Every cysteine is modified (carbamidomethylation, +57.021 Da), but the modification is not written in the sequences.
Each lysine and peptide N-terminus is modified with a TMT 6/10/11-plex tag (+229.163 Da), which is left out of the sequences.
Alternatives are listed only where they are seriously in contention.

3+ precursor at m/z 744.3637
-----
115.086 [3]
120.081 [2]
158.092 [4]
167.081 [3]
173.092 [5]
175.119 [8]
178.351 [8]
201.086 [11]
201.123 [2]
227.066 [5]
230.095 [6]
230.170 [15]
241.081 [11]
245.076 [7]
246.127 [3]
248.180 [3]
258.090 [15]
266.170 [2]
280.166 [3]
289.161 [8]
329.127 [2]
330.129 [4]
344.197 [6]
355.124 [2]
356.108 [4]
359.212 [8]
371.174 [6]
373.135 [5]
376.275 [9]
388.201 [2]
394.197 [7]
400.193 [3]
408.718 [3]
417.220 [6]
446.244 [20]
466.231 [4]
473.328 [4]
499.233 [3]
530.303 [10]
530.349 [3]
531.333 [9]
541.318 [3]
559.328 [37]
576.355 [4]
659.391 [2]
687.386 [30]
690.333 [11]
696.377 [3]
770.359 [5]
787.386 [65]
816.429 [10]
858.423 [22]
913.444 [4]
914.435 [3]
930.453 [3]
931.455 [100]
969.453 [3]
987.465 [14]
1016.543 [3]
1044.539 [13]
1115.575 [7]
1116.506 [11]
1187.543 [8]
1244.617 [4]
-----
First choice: ESIQEDLAEEAPCLQGGR (prob. 0.99)
Chemical formula: C89[13C]4H152N25[15N]O35S | Calculated mass: 2230.0739 Da | Share of listed intensity explained: 87% | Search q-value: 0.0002 | Protein's organism: Homo sapiens | Precursor neutral mass: 2230.069 Da
Fragment matches: y1 (175.119), y3 (289.161), y4 (417.220), y5 (530.303), y6 (690.333), y7 (787.386), y7 2+ (394.197), y8 (858.423), y9 (987.465), y10 (1116.506), y11 (1187.543), b1 (359.212), b2 (446.244), b3 (559.328), b4 (687.386), b5 (816.429), b6 (931.455), b7 (1044.539), b8 (1115.575), b9 (1244.617), y1-NH3 (158.092), y4-NH3 (400.193), y7-NH3 (770.359), y9-H2O (969.453), b3-H2O (541.318), b6-H2O (913.444), b6-NH3 (914.435), a3 (531.333), a4 (659.391), a7 (1016.543), int(AE-CO) (173.092), int(AE) (201.086), int(SI) (201.123), int(ED-H2O) (227.066), int(PC-CO) (230.095), int(ED) (245.076), int(PC) (258.090), int(APC) (329.127), int(AEE) (330.129), int(QED-H2O) (355.124), int(PCL) (371.174), int(QED) (373.135), int(PCLQ) (499.233), tag ion (230.170)

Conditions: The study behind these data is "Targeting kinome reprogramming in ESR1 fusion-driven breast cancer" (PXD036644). The study's record names Homo sapiens and Mus musculus. Recorded for this sample: material: patient-derived xenograft tumor; clinical group: ER-positive breast cancer; fraction: 04. Proteolytic enzyme: trypsin. Fragment spectra were generated by HCD and measured on LTQ Orbitrap.